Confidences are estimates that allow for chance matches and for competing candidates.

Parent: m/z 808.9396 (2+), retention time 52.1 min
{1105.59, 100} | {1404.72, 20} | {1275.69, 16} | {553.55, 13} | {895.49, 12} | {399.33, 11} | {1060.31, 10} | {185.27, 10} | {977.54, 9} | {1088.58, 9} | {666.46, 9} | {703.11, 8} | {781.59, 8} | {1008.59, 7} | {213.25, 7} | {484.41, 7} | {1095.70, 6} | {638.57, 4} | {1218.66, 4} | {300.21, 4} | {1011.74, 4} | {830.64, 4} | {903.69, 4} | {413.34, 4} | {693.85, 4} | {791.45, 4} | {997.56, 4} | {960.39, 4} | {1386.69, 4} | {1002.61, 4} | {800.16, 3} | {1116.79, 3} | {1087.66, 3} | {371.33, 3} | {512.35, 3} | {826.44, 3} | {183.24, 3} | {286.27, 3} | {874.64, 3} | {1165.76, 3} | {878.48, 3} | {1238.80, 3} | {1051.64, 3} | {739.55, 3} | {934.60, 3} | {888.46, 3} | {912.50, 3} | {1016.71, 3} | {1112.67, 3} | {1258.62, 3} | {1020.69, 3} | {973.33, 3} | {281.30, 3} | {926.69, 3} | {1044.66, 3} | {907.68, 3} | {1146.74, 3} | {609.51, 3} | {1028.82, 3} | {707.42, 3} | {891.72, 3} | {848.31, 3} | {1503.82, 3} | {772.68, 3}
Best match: IVEGLPINDFSREK
Assignment confidence: 99%
Calculated mass: 1615.8570 Da
Explained intensity: 67%
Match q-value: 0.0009
Protein match: Malate dehydrogenase (MDH1, A0A6J0UFW8)
Protein positions: 299-312
Order not shown by the fragments: F10-K14
Assigned peaks:
666.46: y5
781.59: y6
895.49: y7
1008.59: y8
1105.59: y9
553.55: y9++
1218.66: y10
1275.69: y11
638.57: y11++
1404.72: y12
703.11: y12++
1503.82: y13
213.25: b2
399.33: b4
512.35: b5
609.51: b6
878.48: y7-NH3
1087.66: y9-H2O
1088.58: y9-NH3
1258.62: y11-NH3
1386.69: y12-H2O
934.60: b9-NH3
185.27: a2
371.33: a4
484.41: a5
800.16: p-H2O++

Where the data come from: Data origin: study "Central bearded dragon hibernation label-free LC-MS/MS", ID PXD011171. Species sampled: Pogona vitticeps. Digest: trypsin. The instrument used was Orbitrap Fusion Lumos. Fragments were measured at unit resolution, so match them within 0.5 m/z.